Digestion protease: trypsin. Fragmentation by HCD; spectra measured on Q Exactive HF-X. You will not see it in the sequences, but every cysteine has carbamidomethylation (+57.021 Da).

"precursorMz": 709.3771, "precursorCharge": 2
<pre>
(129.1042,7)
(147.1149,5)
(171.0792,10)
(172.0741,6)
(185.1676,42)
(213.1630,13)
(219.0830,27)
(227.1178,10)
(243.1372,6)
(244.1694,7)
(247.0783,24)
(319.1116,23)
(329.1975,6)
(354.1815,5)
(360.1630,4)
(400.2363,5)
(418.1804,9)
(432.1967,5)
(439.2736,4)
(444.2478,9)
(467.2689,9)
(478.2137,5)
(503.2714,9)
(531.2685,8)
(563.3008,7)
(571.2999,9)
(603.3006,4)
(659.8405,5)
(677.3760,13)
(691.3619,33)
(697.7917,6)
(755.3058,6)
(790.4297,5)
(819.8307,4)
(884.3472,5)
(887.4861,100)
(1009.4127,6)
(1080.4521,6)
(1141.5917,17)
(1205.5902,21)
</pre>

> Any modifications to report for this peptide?
Yes. Modification(s): oxidation on M6.

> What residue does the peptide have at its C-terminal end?
Arginine, i.e. R.

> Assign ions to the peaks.
329.1975 → y3
400.2363 → y4
563.3008 → y5
691.3619 → y7
790.4297 → y8
887.4861 → y9
444.2478 → y9²⁺
1205.5902 → y13
603.3006 → y13²⁺
659.8405 → y14²⁺
213.1630 → b2
531.2685 → b6
1141.5917 → y13-CH4SO
571.2999 → y13-CH4SO²⁺
467.2689 → b6-CH4SO
185.1676 → a2
503.2714 → a6
677.3760 → p-CH4SO²⁺
172.0741 → int(GGG)
319.1116 → int(GGGM[+15.9949])

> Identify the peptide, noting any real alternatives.
VIGGGM[+15.9949]PVGAYAGPR, firm, 99%

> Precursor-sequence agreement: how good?
From the calculated m/z, 709.3665, an error of +15.0 ppm follows.

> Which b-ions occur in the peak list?
b2 and b6.

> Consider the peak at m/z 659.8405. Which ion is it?
m/z 659.8405, ion y14²⁺, the last 14 residues (IGGGMPVGAYAGPR), charge 2+.

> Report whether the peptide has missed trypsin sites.
The peptide contains none.